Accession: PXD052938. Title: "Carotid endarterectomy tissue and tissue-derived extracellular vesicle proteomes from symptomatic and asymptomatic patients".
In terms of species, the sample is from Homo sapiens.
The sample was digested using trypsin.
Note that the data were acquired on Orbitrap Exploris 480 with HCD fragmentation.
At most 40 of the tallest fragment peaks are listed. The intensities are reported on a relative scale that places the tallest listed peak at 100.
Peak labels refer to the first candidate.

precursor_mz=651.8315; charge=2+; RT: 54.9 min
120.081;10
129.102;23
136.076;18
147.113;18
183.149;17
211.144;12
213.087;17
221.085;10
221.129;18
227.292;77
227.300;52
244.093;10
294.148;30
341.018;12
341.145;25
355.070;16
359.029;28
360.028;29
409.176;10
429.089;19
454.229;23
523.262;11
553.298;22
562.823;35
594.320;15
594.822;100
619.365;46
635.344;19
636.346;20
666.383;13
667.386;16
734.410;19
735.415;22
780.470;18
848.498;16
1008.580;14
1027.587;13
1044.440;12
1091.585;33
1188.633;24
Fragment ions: no ion series assigned
Top candidate: no peptide assigned
Precursor neutral mass: 1301.648 Da
A peptide near this m/z would explain some peaks: IPDQLVILDM(ox)K [z=2] - y_1 147.113; b_2 211.144; y_2 294.148; y_3 409.176; b_4 454.229; y_5 635.344; b_6 666.383; y_6 734.410